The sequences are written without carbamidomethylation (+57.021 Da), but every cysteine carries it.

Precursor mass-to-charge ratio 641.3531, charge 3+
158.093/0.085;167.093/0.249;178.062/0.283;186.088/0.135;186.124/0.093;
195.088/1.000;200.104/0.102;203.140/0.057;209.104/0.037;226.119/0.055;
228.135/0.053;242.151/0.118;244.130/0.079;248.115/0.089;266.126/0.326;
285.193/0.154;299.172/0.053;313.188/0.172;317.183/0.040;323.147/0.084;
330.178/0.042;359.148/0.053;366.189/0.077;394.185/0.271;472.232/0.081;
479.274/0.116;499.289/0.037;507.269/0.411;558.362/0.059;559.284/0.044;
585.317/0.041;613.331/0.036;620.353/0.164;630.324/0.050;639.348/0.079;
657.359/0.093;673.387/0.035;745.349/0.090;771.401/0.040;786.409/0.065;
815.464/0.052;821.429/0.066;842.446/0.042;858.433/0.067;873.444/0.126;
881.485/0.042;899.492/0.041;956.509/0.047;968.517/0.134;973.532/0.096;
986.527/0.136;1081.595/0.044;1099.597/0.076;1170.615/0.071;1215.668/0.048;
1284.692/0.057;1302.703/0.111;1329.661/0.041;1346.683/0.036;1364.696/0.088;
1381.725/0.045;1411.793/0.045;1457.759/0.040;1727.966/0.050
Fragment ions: [(203.14, "y(2) +AL"), (317.18, "y(3) +N"), (558.36, "y(5) +KI"), (673.39, "y(6) +D"), (815.46, "y(8) +AA"), (973.53, "y(10) +GT"), (1215.67, "y(13) +GGK"), (1302.70, "y(14) +S"), (1727.97, "y(19)"), (195.09, "b(2) +GH"), (266.13, "b(3) +A"), (323.15, "b(4) +G"), (394.19, "b(5) +A"), (507.27, "b(6) +I"), (620.35, "b(7) +I"), (821.43, "b(10) +SGG"), (1364.70, "b(16)"), (299.17, "y(3)-18"), (899.49, "y(9)-17"), (956.51, "y(10)-17"), (1284.69, "y(14)-18"), (248.12, "b(3)-18"), (1346.68, "b(16)-18"), (167.09, "a(2)"), (366.19, "a(5)"), (479.27, "a(6)"), (158.09, "int. NA-28"), (186.09, "int. NA"), (186.12, "int. GK"), (200.10, "int. AGA"), (209.10, "int. HA"), (228.14, "int. IN"), (242.15, "int. GAI"), (244.13, "int. DK"), (313.19, "int. AGAI"), (330.18, "int. SGGK")]
Match: GHAGAIISGGKGTAADKINAL
Reliability: very strong
Competing matches: -
Mods: none
Matched intensity: 69%
Bond coverage: 14 of 20
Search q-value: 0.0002
Specificity: one end was not made by the enzyme

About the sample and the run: Species: Caenorhabditis elegans. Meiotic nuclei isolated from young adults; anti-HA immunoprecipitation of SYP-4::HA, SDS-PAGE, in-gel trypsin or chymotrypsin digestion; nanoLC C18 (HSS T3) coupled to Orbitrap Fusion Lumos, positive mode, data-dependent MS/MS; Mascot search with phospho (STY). Sample details: strain: syp-4::ha(ie29); gfp::cosa-1(meIs8); genotype: HA-tagged SYP-4, GFP-tagged COSA-1; material: meiotic nuclei from germline; time: young adult (48 hours after L1); medium: peptone-enriched nematode growth medium with E. coli OP50; treatment: bait: anti-HA antibody (SYP-4::HA); extract: anti-HA immunoprecipitation, in-gel digestion. Proteolysis was carried out with chymotrypsin.